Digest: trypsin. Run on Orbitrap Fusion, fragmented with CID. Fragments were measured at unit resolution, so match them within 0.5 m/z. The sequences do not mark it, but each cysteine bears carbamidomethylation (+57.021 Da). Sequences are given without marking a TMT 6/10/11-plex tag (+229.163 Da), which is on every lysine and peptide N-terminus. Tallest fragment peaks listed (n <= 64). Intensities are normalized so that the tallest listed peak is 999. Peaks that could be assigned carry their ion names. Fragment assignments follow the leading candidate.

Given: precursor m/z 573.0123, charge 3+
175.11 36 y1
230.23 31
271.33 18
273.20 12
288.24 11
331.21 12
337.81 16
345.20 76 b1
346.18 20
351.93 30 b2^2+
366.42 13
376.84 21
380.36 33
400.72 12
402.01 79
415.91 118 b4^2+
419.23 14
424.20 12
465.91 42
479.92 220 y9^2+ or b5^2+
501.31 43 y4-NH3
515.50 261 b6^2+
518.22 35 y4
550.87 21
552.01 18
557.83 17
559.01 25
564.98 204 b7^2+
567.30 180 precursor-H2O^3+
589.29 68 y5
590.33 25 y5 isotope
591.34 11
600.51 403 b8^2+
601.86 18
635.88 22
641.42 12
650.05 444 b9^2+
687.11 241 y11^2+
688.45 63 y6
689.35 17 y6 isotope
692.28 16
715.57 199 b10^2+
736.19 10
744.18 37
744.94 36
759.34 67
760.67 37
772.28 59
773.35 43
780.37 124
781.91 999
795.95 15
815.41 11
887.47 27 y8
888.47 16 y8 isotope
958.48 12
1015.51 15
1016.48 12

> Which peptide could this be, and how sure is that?
DKGAQAVAVMLR
Chance of being right: 0.99

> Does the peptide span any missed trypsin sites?
n = 1; after K2.